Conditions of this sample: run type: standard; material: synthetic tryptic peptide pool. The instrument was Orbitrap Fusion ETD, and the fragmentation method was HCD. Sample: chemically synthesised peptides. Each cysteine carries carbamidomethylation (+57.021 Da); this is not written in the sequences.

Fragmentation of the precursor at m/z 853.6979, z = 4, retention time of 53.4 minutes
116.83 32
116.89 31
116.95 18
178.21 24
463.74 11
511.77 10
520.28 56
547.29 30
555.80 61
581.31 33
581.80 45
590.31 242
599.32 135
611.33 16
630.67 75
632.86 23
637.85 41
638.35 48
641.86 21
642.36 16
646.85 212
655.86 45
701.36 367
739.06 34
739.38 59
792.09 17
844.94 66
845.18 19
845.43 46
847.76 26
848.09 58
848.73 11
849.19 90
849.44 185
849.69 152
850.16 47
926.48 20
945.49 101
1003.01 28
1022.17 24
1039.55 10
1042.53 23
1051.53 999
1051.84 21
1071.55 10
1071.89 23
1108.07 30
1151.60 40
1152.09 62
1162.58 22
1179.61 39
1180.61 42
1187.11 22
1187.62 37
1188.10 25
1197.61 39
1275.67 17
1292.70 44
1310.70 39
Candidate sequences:
1. QAEIAHLYIASLPDPQEATACLELKFNQIK [0.90]
Modified residues: only the fixed ones
Molecular formula: C153H243N39O47S
Monoisotopic mass: 3410.7544 Da
Precursor error: +2.4 ppm
Bond coverage: 9 of 29
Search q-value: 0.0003
Fragment matches: {"b8(2+)": 463.74, "b9-NH3(2+)": 511.77, "b9(2+)": 520.28, "b10-NH3(2+)": 547.29, "b10(2+)": 555.80, "b11-H2O(2+)": 590.31, "b11(2+)": 599.32, "y16(3+)": 630.67, "y10-H2O(2+)": 637.85, "y10-NH3(2+)": 638.35, "y10(2+)": 646.85, "b12(2+)": 655.86, "y18(3+)": 701.36, "y19(3+)": 739.06, "y19(3+) M+1": 739.38, "parent-H2O(4+)": 849.19, "parent-NH3(4+)": 849.44, "parent-NH3(4+) M+1": 849.69, "b8": 926.48, "y16(2+)": 945.49, "y17(2+)": 1003.01, "b9": 1039.55, "y18-H2O(2+)": 1042.53, "y18(2+)": 1051.53, "y28(3+)": 1071.55, "y28(3+) M+1": 1071.89, "y19(2+)": 1108.07, "y20(2+)": 1151.60, "y20(2+) M+1": 1152.09, "b11-H2O": 1179.61, "b11-NH3": 1180.61, "y21(2+)": 1187.11, "y21(2+) M+1": 1187.62, "b22-H2O(2+)": 1188.10, "b11": 1197.61, "y10-NH3": 1275.67, "y10": 1292.70, "b12": 1310.70}